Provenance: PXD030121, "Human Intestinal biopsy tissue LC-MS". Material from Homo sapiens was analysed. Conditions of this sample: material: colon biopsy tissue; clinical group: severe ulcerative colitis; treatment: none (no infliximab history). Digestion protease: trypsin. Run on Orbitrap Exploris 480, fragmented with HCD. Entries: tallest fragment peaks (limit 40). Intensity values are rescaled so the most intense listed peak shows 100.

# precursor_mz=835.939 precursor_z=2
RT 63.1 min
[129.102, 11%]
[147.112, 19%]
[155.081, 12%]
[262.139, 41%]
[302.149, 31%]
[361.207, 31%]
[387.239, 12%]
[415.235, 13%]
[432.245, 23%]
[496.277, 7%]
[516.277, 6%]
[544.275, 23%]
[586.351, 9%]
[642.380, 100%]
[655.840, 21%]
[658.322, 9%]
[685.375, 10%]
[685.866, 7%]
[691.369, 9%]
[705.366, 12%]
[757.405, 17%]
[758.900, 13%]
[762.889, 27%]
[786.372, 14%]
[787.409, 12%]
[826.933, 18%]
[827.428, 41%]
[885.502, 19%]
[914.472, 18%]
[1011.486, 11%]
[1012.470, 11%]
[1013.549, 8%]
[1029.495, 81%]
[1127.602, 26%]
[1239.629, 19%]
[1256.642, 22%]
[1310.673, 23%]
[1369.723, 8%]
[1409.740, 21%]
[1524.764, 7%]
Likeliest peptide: PGFLENQKDPLAVDK
Probability: 0.99
Modified residues: none | Intensity explained: 97% | Source protein: Protein S100-A10 (S100A10, P60903) | Termini: one end was not made by the enzyme | Order not fixed by the main ion series: P10-L11
Fragment assignments: 642.380 y6, 1029.495 b9, 262.139 y2, 827.428 prec-NH3^2+, 361.207 y3, 302.149 b3, 762.889 b14^2+, 1127.602 y10, 1310.673 b12, 544.275 b5, 432.245 y4, 1256.642 y11, 1409.740 b13, 655.840 b12^2+, 1239.629 b11, 885.502 y8, 147.112 y1, 826.933 prec-H2O^2+, 914.472 b8, 757.405 y7, 786.372 b7, 415.235 b4, 758.900 y13^2+, 387.239 a4, 705.366 b13^2+, 155.081 b2, 787.409 y14^2+, 1011.486 b9-H2O, 129.102 y1-H2O, 1012.470 b9-NH3, 685.375 y12^2+, 658.322 b6, 1369.723 y12, 1013.549 y9, 1524.764 b14, 496.277 int(PLAVD), 516.277 a5